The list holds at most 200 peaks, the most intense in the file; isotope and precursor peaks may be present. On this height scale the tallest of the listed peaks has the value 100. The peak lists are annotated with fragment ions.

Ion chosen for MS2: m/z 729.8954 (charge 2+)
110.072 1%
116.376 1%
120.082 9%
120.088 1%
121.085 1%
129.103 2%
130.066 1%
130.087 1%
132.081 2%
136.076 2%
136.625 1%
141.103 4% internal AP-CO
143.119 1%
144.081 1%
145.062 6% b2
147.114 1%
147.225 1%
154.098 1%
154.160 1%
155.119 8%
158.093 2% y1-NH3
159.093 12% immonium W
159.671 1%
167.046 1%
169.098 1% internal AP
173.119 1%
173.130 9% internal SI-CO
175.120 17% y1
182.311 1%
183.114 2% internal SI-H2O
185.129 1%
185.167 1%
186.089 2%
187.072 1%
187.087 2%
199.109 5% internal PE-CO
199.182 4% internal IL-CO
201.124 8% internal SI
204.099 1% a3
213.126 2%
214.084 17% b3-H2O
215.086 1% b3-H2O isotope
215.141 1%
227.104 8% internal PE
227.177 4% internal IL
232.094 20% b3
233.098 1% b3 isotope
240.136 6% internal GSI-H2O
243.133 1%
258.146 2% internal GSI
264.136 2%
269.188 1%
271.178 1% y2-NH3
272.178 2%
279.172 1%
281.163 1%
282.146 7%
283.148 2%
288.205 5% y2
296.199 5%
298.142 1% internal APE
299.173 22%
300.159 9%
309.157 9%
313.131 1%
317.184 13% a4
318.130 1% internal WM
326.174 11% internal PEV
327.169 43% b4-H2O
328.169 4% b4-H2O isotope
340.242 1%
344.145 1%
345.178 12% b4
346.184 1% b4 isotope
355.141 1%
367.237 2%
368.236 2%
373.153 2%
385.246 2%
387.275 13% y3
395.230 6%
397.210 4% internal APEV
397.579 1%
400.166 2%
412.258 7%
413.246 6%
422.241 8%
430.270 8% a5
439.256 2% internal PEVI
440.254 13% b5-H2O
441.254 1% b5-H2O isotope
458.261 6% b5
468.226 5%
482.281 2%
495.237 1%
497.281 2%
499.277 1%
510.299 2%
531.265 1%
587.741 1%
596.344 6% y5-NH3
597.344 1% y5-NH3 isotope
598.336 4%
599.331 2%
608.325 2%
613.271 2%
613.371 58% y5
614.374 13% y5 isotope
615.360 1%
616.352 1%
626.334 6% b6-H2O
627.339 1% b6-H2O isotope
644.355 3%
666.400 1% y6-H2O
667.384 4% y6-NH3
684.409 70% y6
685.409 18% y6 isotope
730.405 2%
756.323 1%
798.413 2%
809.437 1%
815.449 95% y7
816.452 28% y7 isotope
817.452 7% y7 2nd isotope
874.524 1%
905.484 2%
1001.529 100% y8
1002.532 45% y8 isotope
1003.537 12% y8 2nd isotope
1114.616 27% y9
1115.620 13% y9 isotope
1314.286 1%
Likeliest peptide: SGSILWMAPEVIR 99%
Mods: none | Chemical formula: C66H107N17O18S | Theoretical neutral mass: 1457.7701 Da | Bond coverage: 10 of 12 | Protein match: Serine/threonine-protein kinase B-raf (BRAF, P15056) | Protein positions: 614-626 | Taxon: Homo sapiens

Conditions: The sample material stems from Homo sapiens. Tandem mass spectra were obtained by HCD.